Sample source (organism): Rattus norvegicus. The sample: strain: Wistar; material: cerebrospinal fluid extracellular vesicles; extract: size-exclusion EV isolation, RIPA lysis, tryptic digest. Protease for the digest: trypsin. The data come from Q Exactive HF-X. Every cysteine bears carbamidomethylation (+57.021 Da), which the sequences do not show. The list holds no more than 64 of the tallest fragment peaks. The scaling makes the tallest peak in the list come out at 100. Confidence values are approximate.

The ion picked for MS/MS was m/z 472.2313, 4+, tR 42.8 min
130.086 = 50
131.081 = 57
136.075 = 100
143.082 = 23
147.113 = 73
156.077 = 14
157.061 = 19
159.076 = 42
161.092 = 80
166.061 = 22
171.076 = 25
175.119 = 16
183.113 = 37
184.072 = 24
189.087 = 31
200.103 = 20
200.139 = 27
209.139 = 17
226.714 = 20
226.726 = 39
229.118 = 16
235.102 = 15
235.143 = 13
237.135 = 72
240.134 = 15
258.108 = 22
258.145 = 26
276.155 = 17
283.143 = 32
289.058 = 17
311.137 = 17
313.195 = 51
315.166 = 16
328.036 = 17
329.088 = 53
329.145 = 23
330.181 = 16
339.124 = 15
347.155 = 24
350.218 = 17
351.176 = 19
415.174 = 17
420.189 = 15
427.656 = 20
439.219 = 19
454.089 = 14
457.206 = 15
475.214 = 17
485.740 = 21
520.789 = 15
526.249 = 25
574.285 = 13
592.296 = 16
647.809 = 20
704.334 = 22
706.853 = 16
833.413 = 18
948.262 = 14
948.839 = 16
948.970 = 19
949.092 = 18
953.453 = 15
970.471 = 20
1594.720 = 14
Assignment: TSSAQVEGGVHGLHSYEK [0.99]
Modifications: none
Error: -0.3 ppm
Share of listed intensity explained: 55%
Protein: Inosine-5'-monophosphate dehydrogenase 2 (Impdh2, E9PU28)
Assignments: y1-17 = 130.086, int(SA-28) = 131.081, immonium Y = 136.075, y1 = 147.113, int(SA) = 159.076, a2 = 161.092, b2-18 = 171.076, b2 = 189.087, int(AQ) = 200.103, int(VH-28) = 209.139, int(VE) = 229.118, int(VH) = 237.135, b3-18 = 258.108, y2-18 = 258.145, y2 = 276.155, b4-18 = 329.145, b4 = 347.155, int(GGVH) = 351.176, y3 = 439.219, b5-18 = 457.206, b5 = 475.214, y8^2 = 485.740, y4 = 526.249, b6 = 574.285, y11^2 = 592.296, y12-18^2 = 647.809, y7 = 833.413, y8-17 = 953.453, y8 = 970.471